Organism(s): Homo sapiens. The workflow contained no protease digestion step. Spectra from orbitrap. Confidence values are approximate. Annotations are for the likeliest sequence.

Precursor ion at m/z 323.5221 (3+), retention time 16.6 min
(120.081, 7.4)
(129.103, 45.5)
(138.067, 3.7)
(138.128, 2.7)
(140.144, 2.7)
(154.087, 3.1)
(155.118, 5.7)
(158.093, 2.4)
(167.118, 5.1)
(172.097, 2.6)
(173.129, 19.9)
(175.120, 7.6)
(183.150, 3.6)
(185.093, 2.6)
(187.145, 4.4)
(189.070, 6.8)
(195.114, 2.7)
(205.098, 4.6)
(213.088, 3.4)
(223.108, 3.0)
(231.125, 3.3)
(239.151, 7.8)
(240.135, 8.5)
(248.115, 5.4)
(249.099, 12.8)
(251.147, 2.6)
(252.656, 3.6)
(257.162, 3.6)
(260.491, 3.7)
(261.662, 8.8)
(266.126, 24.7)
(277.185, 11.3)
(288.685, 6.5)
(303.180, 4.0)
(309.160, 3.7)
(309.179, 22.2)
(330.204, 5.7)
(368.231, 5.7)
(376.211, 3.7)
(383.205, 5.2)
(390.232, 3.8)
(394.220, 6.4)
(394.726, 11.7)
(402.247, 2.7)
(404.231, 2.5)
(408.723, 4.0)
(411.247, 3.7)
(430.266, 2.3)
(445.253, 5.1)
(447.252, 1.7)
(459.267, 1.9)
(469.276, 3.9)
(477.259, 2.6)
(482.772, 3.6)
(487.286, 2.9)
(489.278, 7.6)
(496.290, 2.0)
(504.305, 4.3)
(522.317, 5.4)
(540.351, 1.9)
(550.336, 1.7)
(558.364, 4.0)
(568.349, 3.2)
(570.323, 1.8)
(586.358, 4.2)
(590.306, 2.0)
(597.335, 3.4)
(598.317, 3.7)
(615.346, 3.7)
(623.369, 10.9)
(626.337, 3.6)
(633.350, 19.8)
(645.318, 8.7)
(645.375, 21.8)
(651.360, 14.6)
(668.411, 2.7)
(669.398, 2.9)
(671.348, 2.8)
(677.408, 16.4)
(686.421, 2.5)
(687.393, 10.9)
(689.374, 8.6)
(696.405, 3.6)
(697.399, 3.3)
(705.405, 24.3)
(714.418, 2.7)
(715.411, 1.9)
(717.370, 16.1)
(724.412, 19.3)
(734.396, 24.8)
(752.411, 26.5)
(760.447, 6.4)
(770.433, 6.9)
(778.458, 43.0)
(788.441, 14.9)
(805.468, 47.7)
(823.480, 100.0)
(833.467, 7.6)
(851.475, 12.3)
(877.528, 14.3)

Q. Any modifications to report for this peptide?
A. Nope.

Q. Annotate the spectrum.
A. 823.480 -> a7, 752.411 -> b6, 734.396 -> b6-H2O, 266.126 -> b2, 633.350 -> b5-H2O, 724.412 -> a6, 651.360 -> b5, 249.099 -> b2-NH3, 851.475 -> b7, 623.369 -> a5, 261.662 -> b4++, 833.467 -> b7-H2O, 394.220 -> b3, 248.115 -> b2-H2O, 522.317 -> b4, 504.305 -> b4-H2O, 376.211 -> b3-H2O, 252.656 -> b4-H2O++, 487.286 -> internal KKET

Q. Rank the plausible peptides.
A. HQKKETVV (almost certain)

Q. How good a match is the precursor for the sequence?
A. Calculation gives m/z 323.5223, hence an error of -0.6 ppm.